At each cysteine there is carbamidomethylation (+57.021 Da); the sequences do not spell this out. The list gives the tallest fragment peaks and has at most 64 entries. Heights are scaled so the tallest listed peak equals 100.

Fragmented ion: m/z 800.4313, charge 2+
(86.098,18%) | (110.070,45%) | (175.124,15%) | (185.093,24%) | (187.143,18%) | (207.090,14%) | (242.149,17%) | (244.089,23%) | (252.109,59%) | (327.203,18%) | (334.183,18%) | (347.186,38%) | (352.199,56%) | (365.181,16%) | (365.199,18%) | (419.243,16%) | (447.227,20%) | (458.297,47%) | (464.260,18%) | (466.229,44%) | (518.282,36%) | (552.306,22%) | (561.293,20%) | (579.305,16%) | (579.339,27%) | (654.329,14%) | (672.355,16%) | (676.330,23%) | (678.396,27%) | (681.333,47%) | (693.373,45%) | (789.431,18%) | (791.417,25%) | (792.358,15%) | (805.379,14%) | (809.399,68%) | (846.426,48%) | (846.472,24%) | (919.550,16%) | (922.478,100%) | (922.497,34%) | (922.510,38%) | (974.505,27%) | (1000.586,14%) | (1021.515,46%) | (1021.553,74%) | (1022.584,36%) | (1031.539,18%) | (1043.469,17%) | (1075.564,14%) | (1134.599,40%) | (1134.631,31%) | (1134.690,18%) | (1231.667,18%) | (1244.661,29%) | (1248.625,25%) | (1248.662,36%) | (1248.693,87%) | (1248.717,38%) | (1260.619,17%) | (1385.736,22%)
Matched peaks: y(4) at 447.227, y(6) at 681.333, y(7) at 809.399, y(8) at 922.478, y(9) at 1021.553, y(10) at 1134.631, y(11) at 1248.662, y(12) at 1385.736, y(12)^2 at 693.373, b(3) at 352.199, b(6) at 678.396, b(8) at 919.550, y(7)-NH3 at 792.358, y(11)-NH3 at 1231.667, b(3)-H2O at 334.183, a(2) at 187.143, int. NLV at 327.203, L/I immonium at 86.098, H immonium at 110.070
Top hit: TLHNLVIQYASQGR
Posterior probability: 99%
Mods: none
Cleavages seen: 8 of 13
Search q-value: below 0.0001
Neutral mass: 1598.848 Da

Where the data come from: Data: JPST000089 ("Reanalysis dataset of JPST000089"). Species sampled: Homo sapiens. Sample details: strain: TIG-120; material: dermal fibroblast cells. Digestion of the proteins employed trypsin. Tandem mass spectra were obtained on TripleTOF 5600.